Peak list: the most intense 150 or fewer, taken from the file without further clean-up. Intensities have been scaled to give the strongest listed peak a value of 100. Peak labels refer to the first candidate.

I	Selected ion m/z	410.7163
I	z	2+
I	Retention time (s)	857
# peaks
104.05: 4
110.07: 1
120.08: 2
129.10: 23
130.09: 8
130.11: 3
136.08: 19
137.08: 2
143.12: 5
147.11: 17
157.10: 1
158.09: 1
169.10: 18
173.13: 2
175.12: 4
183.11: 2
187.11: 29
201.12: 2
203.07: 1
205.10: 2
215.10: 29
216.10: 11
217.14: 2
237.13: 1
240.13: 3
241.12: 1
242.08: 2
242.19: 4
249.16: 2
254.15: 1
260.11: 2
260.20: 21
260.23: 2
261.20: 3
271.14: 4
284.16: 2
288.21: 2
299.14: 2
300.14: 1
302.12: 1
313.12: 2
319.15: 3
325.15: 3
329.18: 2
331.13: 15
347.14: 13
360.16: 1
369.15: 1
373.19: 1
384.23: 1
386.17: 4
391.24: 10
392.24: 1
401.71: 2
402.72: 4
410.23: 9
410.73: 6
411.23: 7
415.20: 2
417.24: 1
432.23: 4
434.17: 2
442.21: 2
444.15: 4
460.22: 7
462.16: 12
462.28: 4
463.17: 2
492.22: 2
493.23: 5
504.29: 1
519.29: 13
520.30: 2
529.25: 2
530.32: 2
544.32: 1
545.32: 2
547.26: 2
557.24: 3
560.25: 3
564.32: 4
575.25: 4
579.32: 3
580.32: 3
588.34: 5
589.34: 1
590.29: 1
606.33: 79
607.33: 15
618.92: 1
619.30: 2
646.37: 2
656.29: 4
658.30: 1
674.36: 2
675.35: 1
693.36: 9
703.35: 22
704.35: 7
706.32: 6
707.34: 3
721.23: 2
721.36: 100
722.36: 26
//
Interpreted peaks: 147.11 = y1 | 260.20 = y2 | 391.24 = y3 | 462.28 = y4 | 519.29 = y5 | 606.33 = y6 | 721.36 = y7 | 215.10 = b2 | 129.10 = y1-H2O | 130.09 = y1-NH3 | 242.19 = y2-H2O | 703.35 = y7-H2O | 187.11 = a2 | 401.71 = prec-H2O(2+) | 203.07 = int DS | 216.10 = int SGA | 331.13 = int DSGA | 347.14 = int SGAM | 373.19 = int GAML | 104.05 = Imm-M | 130.11 = y1-H2O M+1 | 261.20 = y2 M+1 | 392.24 = y3 M+1 | 520.30 = y5 M+1 | 607.33 = y6 M+1 | 704.35 = y7-H2O M+1 | 722.36 = y7 M+1
Call: VDSGAMLK
Confidence: 99%
Runners-up: none close
Mods: none
Theoretical neutral mass: 819.4160 Da
Protein's organism: Cellulophaga lytica

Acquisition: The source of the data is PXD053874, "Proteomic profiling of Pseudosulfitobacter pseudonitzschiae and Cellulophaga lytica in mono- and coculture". Species in the dataset: Cellulophaga lytica and Pseudosulfitobacter pseudonitzschiae. Recorded for this sample: material: cells from agar colonies; medium: RMAR agar (1.2% agar). Protease: trypsin. Measured on Orbitrap Exploris 480 (HCD).